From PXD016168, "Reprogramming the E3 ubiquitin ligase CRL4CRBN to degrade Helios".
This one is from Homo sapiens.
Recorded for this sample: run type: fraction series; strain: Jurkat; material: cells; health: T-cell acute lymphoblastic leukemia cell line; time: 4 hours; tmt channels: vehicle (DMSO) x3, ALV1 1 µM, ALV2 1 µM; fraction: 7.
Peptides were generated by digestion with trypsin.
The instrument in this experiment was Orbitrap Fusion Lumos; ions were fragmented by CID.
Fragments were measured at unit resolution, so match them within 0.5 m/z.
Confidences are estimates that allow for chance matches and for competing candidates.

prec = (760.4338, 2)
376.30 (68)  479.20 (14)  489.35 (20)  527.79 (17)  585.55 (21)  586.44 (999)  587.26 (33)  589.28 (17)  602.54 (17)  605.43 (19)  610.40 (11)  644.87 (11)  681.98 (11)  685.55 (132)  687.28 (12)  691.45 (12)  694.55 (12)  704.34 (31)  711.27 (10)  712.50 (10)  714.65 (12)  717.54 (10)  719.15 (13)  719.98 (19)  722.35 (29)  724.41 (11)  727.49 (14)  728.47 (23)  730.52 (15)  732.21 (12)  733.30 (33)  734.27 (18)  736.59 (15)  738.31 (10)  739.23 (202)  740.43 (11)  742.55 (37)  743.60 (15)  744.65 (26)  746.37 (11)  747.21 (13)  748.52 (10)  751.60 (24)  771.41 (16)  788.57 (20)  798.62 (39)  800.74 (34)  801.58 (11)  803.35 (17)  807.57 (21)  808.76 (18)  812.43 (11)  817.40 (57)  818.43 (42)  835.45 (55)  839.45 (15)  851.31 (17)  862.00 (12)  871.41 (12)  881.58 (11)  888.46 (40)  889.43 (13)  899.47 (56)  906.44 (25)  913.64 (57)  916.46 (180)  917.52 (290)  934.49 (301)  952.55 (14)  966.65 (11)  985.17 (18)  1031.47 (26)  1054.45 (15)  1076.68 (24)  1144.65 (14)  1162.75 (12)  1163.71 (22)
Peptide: ENLSYDLVPLK(tmt)
Reliability: 0.99
Lower-ranked matches: -
PTMs: a TMT 6/10/11-plex tag on K11 | Elemental formula: C67[13C]4H115N14[15N]O21 | Share of listed intensity explained: 67% | Backbone bonds with an ion: 8 of 10 | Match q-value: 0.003 | Protein's organism: Homo sapiens | Neutral mass: 1518.853 Da
Matched peaks:
y3: 586.44
b8: 934.49
b8-NH3: 917.52
b8-H2O: 916.46
y4: 685.55
y1: 376.30
y6: 913.64
b7-H2O: 817.40
b7: 835.45
y5: 798.62
y3 13C: 587.26
b6-H2O: 704.34
b6: 722.35
b9: 1031.47
a8: 906.44
y7: 1076.68
parent-H2O++: 751.60
y8: 1163.71